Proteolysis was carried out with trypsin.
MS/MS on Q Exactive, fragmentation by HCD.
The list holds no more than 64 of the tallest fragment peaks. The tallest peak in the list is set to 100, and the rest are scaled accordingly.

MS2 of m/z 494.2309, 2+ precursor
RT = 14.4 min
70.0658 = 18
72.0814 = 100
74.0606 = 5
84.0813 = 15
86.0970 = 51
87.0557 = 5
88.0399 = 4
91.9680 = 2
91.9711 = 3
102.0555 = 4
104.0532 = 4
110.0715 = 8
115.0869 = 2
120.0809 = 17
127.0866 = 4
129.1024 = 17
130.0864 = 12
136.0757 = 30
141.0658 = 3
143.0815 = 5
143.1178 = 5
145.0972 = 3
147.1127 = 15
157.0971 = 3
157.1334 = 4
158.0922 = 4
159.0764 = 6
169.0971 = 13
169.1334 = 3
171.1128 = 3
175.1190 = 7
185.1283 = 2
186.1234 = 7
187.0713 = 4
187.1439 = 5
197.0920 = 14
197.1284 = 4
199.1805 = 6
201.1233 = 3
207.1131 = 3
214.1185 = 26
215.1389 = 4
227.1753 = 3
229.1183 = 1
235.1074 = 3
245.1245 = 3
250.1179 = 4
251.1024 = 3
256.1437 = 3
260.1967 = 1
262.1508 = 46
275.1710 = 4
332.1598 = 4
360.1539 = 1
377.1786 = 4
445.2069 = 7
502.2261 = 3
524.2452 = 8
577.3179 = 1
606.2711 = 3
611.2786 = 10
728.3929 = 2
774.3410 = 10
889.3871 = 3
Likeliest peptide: VNYSFDSR, probability 0.99
Share of listed intensity explained: 53%; Precursor neutral mass: 986.447 Da; Residues the ladder does not order: V1-N2
Explained peaks:
72.08,imm. V
262.15,y2
136.08,imm. Y
214.12,b2
120.08,imm. F
197.09,b2-NH3
611.28,b5
774.34,y6
524.25,y4
175.12,y1
186.12,a2
87.06,imm. N
158.09,y1-NH3
377.18,b3
88.04,imm. D
245.12,y2-NH3
251.10,internal YS
235.11,internal SF
207.11,internal SF-CO
360.15,b3-NH3